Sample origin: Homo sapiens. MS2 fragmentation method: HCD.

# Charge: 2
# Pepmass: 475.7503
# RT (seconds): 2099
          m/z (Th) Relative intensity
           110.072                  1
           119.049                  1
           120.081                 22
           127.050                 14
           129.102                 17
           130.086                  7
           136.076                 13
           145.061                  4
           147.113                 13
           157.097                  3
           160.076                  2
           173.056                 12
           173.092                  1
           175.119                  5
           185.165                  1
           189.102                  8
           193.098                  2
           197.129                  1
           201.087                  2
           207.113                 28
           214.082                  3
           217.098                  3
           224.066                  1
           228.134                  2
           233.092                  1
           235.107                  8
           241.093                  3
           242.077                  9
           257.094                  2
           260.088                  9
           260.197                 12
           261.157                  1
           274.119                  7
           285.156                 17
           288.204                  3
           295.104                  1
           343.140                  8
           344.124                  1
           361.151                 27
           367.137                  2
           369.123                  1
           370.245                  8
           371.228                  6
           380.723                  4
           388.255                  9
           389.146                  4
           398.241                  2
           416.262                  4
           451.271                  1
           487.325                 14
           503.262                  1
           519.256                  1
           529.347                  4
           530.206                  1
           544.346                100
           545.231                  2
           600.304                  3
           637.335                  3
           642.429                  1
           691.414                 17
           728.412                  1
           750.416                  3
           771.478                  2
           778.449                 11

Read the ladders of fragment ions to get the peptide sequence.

The neutral mass calculated from the precursor m/z 475.7503 and charge 2+ is 949.486 Da.

Take water plus a proton (19.018) as the start and read the y series from the C-terminus:
y1 147.113: +128.095 = K
y2 260.197: +113.084 = L/I
y3 388.255: +128.058 = Q
y4 487.325: +99.070 = V
y5 544.346: +57.021 = G
y6 691.414: +147.068 = F
y7 778.449: +87.035 = S
Whole peptide (MH+) minus the last y ion: 172.04 = a gap, perhaps D + G

Starting from a proton (1.007), the b series reads from the N-terminus:
b2 173.056: +172.049 = a gap, perhaps D + G
b3 260.088: +87.032 = S

That gives <gap 172.049>SFGVQLK; these steps do not settle the rest. L = Leu or Ile.

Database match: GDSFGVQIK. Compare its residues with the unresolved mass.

GD weighs 172.048, for the gap of 172.049.
The peptide's calculated mass is 949.487 Da.

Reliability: high
Peaks accounted for: 147.11 [y1] | 260.20 [y2] | 388.26 [y3] | 487.33 [y4] | 544.35 [y5] | 691.41 [y6] | 778.45 [y7] | 173.06 [b2] | 260.09 [b3] | 129.10 [y1-H2O] | 130.09 [y1-NH3] | 370.25 [y3-H2O] | 371.23 [y3-NH3] | 380.72 [y7-H2O++] | 242.08 [b3-H2O] | 389.15 [b4-H2O] | 545.23 [b6-H2O] | 145.06 [a2] | 157.10 [internal GV] | 207.11 [internal SF-CO] | 217.10 [internal SF-H2O] | 228.13 [internal VQ] | 235.11 [internal SF] | 285.16 [internal GVQ] | 398.24 [internal GVQI] | 120.08 [immonium F]